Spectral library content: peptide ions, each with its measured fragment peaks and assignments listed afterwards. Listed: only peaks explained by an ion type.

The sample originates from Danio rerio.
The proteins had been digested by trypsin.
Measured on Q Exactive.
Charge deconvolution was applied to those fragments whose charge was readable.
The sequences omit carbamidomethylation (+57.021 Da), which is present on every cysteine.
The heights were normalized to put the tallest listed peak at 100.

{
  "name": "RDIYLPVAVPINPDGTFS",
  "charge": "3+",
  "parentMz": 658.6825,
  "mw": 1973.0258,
  "data": [[106.0502, 6, "y1+"], [120.0809, 100, "imm F"], [136.0755, 12, "imm Y"], [143.1181, 4, "internal-VA-CO"], [169.1333, 7, "internal-PV-CO"], [171.1123, 3, "internal-VA"], [183.1492, 11, "internal-LP-CO"], [185.0926, 3, "internal-PD-CO"], [197.1284, 5, "internal-PV"], [211.1440, 10, "internal-LP"], [213.0865, 5, "internal-PD"], [228.1344, 3, "internal-IN"], [253.1179, 22, "y2+"], [268.1651, 8, "internal-PVA"], [270.1082, 5, "internal-PDG"], [325.1866, 25, "internal-PIN"], [327.1285, 2, "internal-NPD"], [331.1862, 4, "b5++"], [371.1564, 4, "internal-PDGT"], [537.2645, 3, "internal-PINPD"], [548.2794, 11, "b4+"], [605.2580, 5, "y6-H2O+"], [623.2631, 10, "y6+"], [633.3725, 8, "a5+"], [661.3665, 72, "b5+"], [758.4197, 39, "b6+"], [829.4886, 4, "a7+"], [857.4883, 21, "b7+"], [900.5335, 8, "a8+"], [928.5259, 62, "b8+"], [947.4556, 7, "y9+"], [999.5978, 26, "a9+"], [1027.5927, 37, "b9+"]]
}
How sure: 99%

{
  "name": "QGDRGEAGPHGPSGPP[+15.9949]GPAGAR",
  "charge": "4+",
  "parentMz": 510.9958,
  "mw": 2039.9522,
  "data": [[102.0552, 3, "imm E"], [110.0714, 10, "imm H"], [127.0866, 3, "internal-GP-CO"], [141.1021, 4, "internal-PA-CO"], [143.0814, 3, "internal-P[+15.9949]G-CO"], [155.0814, 3, "internal-GP"], [169.0971, 4, "internal-PA"], [171.0762, 4, "internal-P[+15.9949]G"], [175.1189, 8, "y1+"], [236.1368, 23, "y5++"], [268.1304, 4, "internal-GPP[+15.9949]"], [303.1774, 10, "y3+"], [321.1703, 4, "y7++"], [339.1659, 3, "internal-PSGP"], [374.2142, 17, "y4+"], [471.2675, 28, "y5+"], [494.2233, 3, "b10-H2O++"], [509.2312, 2, "internal-PSGPP[+15.9949]G"], [528.2885, 27, "y6+"], [580.2660, 2, "b12++"], [641.3354, 91, "y7+"], [738.3895, 9, "y8+"], [771.3327, 5, "b8+"], [785.8472, 7, "b17++"], [988.4219, 5, "b10-NH3+"], [1005.4480, 20, "b10+"], [1045.4457, 9, "b11-NH3+"], [1062.4692, 37, "b11+"], [1228.5367, 12, "b13-H2O+"], [1246.5588, 9, "b13+"], [1275.5793, 24, "a14+"], [1285.5590, 100, "b14-H2O+"], [1303.5746, 100, "b14+"]]
}
How sure: 90%